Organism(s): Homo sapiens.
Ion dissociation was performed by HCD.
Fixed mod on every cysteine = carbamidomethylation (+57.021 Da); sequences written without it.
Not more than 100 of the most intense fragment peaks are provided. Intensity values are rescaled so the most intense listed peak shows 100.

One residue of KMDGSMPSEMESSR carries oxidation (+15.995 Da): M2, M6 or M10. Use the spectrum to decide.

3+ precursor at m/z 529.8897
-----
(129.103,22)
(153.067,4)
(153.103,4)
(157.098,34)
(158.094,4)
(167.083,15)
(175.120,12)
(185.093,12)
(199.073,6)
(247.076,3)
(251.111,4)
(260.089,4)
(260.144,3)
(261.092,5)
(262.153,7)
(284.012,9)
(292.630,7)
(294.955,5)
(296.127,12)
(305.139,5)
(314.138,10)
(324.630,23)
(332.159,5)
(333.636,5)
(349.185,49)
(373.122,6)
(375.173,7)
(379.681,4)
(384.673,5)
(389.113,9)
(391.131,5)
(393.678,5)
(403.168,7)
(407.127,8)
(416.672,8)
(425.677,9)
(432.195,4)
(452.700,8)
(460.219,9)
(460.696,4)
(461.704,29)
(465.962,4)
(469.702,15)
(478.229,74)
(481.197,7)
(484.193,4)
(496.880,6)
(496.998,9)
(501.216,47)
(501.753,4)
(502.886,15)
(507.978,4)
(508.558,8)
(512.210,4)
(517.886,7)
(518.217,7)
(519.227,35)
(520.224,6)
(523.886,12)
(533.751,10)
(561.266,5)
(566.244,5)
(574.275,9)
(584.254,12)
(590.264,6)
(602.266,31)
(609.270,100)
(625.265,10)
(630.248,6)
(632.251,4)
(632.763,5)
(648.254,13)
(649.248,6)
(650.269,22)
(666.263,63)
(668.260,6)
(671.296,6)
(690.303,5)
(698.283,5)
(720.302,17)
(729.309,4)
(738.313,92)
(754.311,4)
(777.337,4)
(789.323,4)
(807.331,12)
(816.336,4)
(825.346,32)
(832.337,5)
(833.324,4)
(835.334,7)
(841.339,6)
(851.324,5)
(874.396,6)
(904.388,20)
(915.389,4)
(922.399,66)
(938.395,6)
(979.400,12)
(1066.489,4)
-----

With the modification on M6 there is a fit to b3 at 375.173, b4 at 432.195 and b5 at 519.227; with it on M2 there is not. ion(s): y5 at 609.270, y6 at 738.313 and y8 at 922.399 | fits: M6 | does not fit: M10. The peptide is KMDGSM(+15.99)PSEMESSR; the site is M6.

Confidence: very strong
Assigned peaks: int(PS-CO) 157.098, y1-NH3 158.094, int(PS-H2O) 167.083, y1 175.120, int(PS) 185.093, int(MD) 247.076, b5-H2O^2 251.111, int(DGS) 260.089, b2 260.144, int(EM) 261.092, y2 262.153, int(PSE-H2O) 296.127, y5^2 305.139, int(PSE) 314.138, b6-H2O^2 324.630, y3-NH3 332.159, b6^2 333.636, y3 349.185, b3 375.173, int(MDGS) 391.131, int(DGSM(+15.99)) 407.127, b8-H2O^2 416.672, b8^2 425.677, b4 432.195, y8-H2O^2 452.700, y4-H2O 460.219, y8^2 461.704, y4 478.229, b9-H2O^2 481.197, b5-H2O 501.216, prec-CH4SO^3 508.558, b5 519.227, prec-H2O^3 523.886, b6-CH4SO 602.266, y5 609.270, b6-H2O 648.254, b6 666.263, y6-H2O 720.302, y6 738.313, y7-H2O 807.331, y7 825.346, b8-H2O 832.337, b8-NH3 833.324, y8-H2O 904.388, b9-CH4SO 915.389, y8 922.399, b9 979.400